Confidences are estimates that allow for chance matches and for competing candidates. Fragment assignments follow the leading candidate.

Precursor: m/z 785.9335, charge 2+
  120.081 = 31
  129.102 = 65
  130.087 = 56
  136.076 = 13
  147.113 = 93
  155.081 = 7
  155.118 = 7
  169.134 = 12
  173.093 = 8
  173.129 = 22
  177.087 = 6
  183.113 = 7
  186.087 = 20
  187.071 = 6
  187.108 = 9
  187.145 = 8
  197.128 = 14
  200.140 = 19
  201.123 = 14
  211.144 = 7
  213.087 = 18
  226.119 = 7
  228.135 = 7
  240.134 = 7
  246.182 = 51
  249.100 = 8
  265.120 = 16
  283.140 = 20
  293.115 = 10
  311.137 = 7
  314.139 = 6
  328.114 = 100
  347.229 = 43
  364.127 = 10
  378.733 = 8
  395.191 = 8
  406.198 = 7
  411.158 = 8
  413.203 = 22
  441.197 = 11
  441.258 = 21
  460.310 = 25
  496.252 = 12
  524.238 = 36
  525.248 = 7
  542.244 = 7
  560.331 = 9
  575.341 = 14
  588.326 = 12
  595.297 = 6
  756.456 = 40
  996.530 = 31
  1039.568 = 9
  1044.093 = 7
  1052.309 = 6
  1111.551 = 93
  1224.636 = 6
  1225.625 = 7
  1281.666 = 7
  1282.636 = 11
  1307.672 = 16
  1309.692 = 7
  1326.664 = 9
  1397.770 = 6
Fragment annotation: 120.081 [Imm-F], 129.102 [y1-18], 130.087 [y1-17], 147.113 [y1], 169.134 [internal-PV-28], 173.129 [internal-TV-28], 183.113 [internal-TV-18], 186.087 [b2], 197.128 [internal-PV], 201.123 [internal-TV], 213.087 [internal-PD], 246.182 [y2], 328.114 [internal-PDD], 347.229 [y3], 441.197 [internal-PDDI], 441.258 [b4], 460.310 [y4], 524.238 [internal-PVPDD], 542.244 [internal-PDDIT], 560.331 [a5], 575.341 [y5], 588.326 [b5], 996.530 [b9], 1111.551 [b10], 1224.636 [b11], 1307.672 [b12-18]
Candidate: ANVRFPVPDDITVK
How sure: near certain
Mods: none; Elemental formula: C71H115N19O21; Monoisotopic mass: 1569.8515 Da; Share of listed intensity explained: 69%; Cleavages seen: 8 of 13; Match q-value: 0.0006; Precursor neutral mass: 1569.852 Da; Residues the ladder does not order: A1-N2, V3-R4, P6-D9

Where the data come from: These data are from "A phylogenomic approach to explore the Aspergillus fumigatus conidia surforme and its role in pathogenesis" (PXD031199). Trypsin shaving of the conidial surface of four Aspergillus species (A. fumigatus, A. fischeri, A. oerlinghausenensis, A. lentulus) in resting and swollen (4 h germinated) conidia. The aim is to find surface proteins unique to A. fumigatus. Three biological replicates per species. Recorded for this sample: material: conidial surface peptides (trypsin shaving); medium: potato dextrose agar. The proteins underwent trypsin digestion. Acquisition was done on Q Exactive HF.